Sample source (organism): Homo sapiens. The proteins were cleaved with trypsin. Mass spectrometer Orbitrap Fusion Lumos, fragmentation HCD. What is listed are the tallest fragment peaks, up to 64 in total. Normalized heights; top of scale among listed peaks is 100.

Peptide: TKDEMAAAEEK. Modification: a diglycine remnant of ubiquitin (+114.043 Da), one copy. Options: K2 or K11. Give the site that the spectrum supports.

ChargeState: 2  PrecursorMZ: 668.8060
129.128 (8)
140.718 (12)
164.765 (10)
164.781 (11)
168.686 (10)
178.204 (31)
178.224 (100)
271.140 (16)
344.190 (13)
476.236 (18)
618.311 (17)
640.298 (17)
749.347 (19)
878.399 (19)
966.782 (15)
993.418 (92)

The modification is on K2: TK[GG]DEMAAAEEK. The modification must be on K2, not on K11, to fit y7 at 749.347, y8 at 878.399 and y9 at 993.418.

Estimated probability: 0.99
Interpreted peaks: 344.190 b2, 476.236 y4, 618.311 y6, 749.347 y7, 878.399 y8, 993.418 y9